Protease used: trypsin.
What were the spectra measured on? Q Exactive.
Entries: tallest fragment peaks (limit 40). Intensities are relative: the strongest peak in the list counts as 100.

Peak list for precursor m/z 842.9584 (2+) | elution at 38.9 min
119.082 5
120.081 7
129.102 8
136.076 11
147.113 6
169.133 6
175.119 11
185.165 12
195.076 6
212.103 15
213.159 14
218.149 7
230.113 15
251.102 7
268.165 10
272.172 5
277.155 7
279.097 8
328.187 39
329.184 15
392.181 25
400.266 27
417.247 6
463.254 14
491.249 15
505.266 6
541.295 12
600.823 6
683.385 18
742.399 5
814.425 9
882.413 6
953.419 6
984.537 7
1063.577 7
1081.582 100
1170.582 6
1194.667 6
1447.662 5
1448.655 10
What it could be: {"VLDYLPGLMPADKPR": "very high, 99%"}
Molecular formula: C77H125N19O21S
Calculated monoisotopic mass: 1683.9018 Da
Precursor error: +0.3 ppm
Bonds covered: 10 of 14
Observed mass: 1683.902 Da
Order taken from the database: V1-L2, G7-L8, P10-D12
Fragment ions: imm. Y 136.076; y1 175.119; a2 185.165; b2 213.159; DY-CO internal 251.102; LPG internal 268.165; y2 272.172; YL internal 277.155; DY internal 279.097; b3 328.187; LDY internal 392.181; y3 400.266; a4 463.254; b4 491.249; LDYL internal 505.266; y10++ 541.295; y6 683.385; y7 814.425; y9 984.537; y10-H2O 1063.577; y10 1081.582; y11 1194.667